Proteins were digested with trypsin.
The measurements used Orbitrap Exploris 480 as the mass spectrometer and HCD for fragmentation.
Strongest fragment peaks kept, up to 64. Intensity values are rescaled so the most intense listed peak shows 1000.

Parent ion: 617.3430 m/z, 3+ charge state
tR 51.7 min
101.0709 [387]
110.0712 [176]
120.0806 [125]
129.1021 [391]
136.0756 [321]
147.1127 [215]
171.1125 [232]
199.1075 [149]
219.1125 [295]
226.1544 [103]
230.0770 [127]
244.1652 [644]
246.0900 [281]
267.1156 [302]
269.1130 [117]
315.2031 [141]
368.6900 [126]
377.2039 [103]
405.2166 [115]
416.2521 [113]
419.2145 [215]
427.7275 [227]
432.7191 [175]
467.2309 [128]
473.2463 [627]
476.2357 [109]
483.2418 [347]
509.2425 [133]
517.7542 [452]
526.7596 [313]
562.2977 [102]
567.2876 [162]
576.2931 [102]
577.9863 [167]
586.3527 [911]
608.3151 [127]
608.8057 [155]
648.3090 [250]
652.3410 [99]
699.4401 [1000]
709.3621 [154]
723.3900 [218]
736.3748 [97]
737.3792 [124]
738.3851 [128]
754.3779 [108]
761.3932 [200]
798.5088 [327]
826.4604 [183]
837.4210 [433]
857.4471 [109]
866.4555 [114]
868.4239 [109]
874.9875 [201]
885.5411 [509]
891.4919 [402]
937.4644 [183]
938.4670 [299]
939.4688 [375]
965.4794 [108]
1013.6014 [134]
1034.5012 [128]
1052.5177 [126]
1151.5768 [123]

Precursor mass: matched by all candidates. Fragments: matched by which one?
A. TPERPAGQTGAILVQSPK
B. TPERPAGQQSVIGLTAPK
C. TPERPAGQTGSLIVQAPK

B, that is, TPERPAGQQSVIGLTAPK. Counting the matched b and y ions gives 11 for A, 22 for B and 12 for C.

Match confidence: near certain
Ions assigned: 101.0709 [Imm-Q], 129.1021 [y1-18], 147.1127 [y1], 171.1125 [a2], 199.1075 [b2], 226.1544 [y2-18], 244.1652 [y2], 315.2031 [y3], 416.2521 [y4], 419.2145 [b8^2], 483.2418 [b9^2], 517.7542 [b10-18^2], 526.7596 [b10^2], 567.2876 [b11-18^2], 576.2931 [b11^2], 586.3527 [y6], 608.3151 [int(PERPAG)], 652.3410 [b6], 699.4401 [y7], 709.3621 [b7], 798.5088 [y8], 826.4604 [y16^2], 837.4210 [b8], 874.9875 [y17^2], 885.5411 [y9], 965.4794 [b9], 1013.6014 [y10], 1034.5012 [b10-18], 1052.5177 [b10], 1151.5768 [b11]